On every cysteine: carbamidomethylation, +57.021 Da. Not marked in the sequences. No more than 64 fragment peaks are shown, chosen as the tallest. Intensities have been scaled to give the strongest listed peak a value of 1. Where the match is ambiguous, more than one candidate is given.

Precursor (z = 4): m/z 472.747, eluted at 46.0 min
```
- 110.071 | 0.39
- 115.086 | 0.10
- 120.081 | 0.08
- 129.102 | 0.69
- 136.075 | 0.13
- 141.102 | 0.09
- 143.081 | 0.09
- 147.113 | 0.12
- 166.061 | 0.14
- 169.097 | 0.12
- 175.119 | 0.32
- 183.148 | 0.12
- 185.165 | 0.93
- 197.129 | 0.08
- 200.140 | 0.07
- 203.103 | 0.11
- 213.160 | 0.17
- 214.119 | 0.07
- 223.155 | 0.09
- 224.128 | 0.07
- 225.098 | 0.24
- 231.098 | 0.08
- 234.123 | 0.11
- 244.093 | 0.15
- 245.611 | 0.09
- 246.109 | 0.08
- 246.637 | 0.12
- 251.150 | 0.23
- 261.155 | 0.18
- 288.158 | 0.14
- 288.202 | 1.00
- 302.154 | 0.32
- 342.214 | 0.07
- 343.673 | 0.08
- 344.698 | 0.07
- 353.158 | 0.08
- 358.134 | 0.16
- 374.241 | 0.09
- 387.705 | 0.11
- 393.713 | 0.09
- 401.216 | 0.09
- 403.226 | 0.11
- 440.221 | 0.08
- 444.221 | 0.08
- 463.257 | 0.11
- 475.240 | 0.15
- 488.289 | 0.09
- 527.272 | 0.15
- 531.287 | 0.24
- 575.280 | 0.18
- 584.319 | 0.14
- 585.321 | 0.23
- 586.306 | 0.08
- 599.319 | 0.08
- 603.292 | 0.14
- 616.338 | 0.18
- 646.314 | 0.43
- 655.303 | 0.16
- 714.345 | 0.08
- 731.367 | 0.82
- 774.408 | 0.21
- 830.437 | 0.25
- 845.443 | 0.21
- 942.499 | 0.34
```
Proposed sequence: LHSHQLTEPAKDQDLR
Assignment confidence: 0.99
Modified residues: none
Chemical formula: C80H130N26O27
Matched intensity: 39%
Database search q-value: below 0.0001
Identified fragments:
288.20	y2
646.31	y5
110.07	imm(H)
942.50	y8
302.15	b5++
175.12	y1
531.29	y4
251.15	b2
774.41	y6
845.44	y7
655.30	int PAKDQD
475.24	b4
527.27	y9-H2O++
603.29	b5
387.71	y6++
403.23	y3
223.16	a2
353.16	int SHQ
Likely also present: LVDQNLNK [z=2] - y1 147.11, b2 213.16, y2 261.16, y3 374.24, y5 616.34, y6 731.37, y7 830.44

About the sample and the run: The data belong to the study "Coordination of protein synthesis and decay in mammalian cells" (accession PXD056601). The sample was sourced from Mus musculus. Digest: trypsin. Precursors were fragmented using HCD; instrument: Orbitrap Exploris 480.